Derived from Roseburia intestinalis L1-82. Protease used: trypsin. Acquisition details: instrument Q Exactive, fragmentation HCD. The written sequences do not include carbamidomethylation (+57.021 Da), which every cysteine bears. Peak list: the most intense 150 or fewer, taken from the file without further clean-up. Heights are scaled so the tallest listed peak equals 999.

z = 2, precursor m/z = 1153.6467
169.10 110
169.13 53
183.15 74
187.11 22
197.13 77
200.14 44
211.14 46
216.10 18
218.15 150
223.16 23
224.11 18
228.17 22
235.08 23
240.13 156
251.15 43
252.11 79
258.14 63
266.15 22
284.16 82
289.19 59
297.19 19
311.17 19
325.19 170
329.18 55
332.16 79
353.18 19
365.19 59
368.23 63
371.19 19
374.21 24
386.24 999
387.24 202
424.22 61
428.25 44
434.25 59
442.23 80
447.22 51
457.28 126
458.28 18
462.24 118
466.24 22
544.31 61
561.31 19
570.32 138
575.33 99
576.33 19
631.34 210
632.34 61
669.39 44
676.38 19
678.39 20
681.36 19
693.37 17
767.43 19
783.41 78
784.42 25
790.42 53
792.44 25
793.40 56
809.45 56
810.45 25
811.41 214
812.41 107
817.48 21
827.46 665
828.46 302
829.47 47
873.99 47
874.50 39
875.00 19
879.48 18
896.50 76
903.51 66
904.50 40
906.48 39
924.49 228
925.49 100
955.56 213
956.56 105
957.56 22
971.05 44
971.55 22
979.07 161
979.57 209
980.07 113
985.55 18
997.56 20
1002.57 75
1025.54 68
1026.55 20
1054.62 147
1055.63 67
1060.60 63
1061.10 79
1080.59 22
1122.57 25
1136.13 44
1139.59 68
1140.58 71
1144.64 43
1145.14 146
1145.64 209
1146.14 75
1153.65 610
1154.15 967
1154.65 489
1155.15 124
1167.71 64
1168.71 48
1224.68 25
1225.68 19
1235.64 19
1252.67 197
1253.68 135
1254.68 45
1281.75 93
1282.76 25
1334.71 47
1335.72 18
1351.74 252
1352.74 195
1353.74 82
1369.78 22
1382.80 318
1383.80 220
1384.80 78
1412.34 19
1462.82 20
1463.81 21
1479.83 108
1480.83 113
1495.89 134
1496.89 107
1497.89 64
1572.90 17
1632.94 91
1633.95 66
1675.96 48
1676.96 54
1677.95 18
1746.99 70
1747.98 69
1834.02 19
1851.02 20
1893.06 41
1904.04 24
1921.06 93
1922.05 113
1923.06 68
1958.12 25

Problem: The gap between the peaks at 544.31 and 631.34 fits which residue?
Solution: Delta = 87.03; match: serine (S) (residue mass 87.03).

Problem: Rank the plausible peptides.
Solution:
1) VSYPINHITNIVKPVSSAPAAK (firm)

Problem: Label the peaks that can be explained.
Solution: 169.10 b2-H2O, 169.13 internal PV-CO, 183.15 internal PI-CO, 187.11 b2, 197.13 internal PV, 200.14 y2-H2O, 211.14 internal PI, 216.10 internal TN, 218.15 y2, 223.16 internal HI-CO, 224.11 internal NH-CO, 228.17 internal VK, 240.13 internal APA, 251.15 internal HI, 252.11 internal NH, 266.15 internal PVS-H2O, 284.16 internal PVS, 289.19 y3, 311.17 internal APAA, 325.19 internal PIN, 329.18 internal ITN, 332.16 b3-H2O, 365.19 internal INH, 368.23 y4-H2O, 371.19 internal PVSS, 374.21 internal YPI, 386.24 y4, 387.24 y4 iso1, 428.25 internal TNIV, 442.23 internal PVSSA, 447.22 b4, 457.28 y5, 458.28 y5 iso1, 462.24 internal PINH, 466.24 internal NHIT, 544.31 y6, 575.33 internal PINHI, 576.33 internal PINHI iso1, 631.34 y7, 632.34 y7 iso1, 676.38 b12 2+, 783.41 a7, 784.42 a7 iso1, 793.40 b7-H2O, 809.45 y9-H2O, 810.45 y9-H2O iso1, 811.41 b7, 812.41 b7 iso1, 827.46 y9, 828.46 y9 iso1, 829.47 y9 iso2, 873.99 y17 2+, 874.50 y17 2+ iso1, 875.00 y17 2+ iso2, 896.50 a8, 906.48 b8-H2O, 924.49 b8, 925.49 b8 iso1, 955.56 y10, 956.56 y10 iso1, 957.56 y10 iso2, 979.07 y19 2+, 979.57 y19 2+ iso1, 980.07 y19 2+ iso2, 1025.54 b9, 1026.55 b9 iso1, 1054.62 y11, 1055.63 y11 iso1, 1060.60 y20 2+, 1061.10 y20 2+ iso1, 1080.59 b21 2+, 1122.57 b10-NH3, 1139.59 b10, 1140.58 b10 iso1, 1144.64 precursor-H2O 2+, 1145.14 precursor-NH3 2+, 1145.64 precursor-NH3 2+ iso1, 1146.14 precursor-NH3 2+ iso2, 1153.65 precursor 2+, 1154.15 precursor 2+ iso1, 1154.65 precursor 2+ iso2, 1155.15 precursor 2+ iso3, 1167.71 y12, 1168.71 y12 iso1, 1224.68 a11, 1225.68 a11 iso1, 1235.64 b11-NH3, 1252.67 b11, 1253.68 b11 iso1, 1254.68 b11 iso2, 1281.75 y13, 1282.76 y13 iso1, 1334.71 b12-NH3, 1335.72 b12-NH3 iso1, 1351.74 b12, 1352.74 b12 iso1, 1353.74 b12 iso2, 1382.80 y14, 1383.80 y14 iso1, 1384.80 y14 iso2, 1479.83 b13, 1480.83 b13 iso1, 1495.89 y15, 1496.89 y15 iso1, 1497.89 y15 iso2, 1632.94 y16, 1633.95 y16 iso1, 1675.96 b15, 1676.96 b15 iso1, 1677.95 b15 iso2, 1746.99 y17, 1747.98 y17 iso1, 1893.06 a18, 1904.04 b18-NH3, 1921.06 b18, 1922.05 b18 iso1, 1923.06 b18 iso2

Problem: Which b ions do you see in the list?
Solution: b2, b4, b7, b8, b9, b10, b11, b12, b13, b15, b18 and b21.

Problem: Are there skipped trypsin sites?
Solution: Zero.

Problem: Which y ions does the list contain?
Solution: y2, y3, y4, y5, y6, y7, y9, y10, y11, y12, y13, y14, y15, y16, y17, y19 and y20.

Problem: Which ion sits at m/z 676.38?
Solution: The peak at m/z 676.38 is b12 2+: the first 12 residues (VSYPINHITNIV), charge 2+.